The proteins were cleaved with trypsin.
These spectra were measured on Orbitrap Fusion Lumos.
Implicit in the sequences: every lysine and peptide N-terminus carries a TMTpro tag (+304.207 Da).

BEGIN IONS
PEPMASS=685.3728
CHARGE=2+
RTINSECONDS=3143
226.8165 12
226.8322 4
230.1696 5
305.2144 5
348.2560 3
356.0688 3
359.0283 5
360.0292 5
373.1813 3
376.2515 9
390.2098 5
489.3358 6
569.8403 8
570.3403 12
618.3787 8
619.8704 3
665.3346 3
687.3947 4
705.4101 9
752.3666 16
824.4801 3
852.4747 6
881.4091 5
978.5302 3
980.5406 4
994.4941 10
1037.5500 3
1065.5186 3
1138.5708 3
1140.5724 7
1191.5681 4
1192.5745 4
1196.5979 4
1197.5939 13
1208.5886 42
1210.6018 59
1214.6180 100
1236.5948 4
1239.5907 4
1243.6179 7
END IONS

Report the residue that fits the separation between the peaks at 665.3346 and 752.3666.
A difference of 87.0320 is observed; it matches serine (S), residue mass 87.0320.

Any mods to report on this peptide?
No modifications to list.

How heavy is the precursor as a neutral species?
From (m/z − 1.00728) × 2 we get 1368.731 Da.

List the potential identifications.
* ALESFQGTGR	99%

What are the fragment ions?
intact tag = 305.2144 | a1+ = 348.2560 | y4-NH3+ = 373.1813 | b1+ = 376.2515 | y4+ = 390.2098 | b2+ = 489.3358 | b3+ = 618.3787 | y6+ = 665.3346 | b4-H2O+ = 687.3947 | b4+ = 705.4101 | y7+ = 752.3666 | a5+ = 824.4801 | b5+ = 852.4747 | y8+ = 881.4091 | b6+ = 980.5406 | y9+ = 994.4941 | b7+ = 1037.5500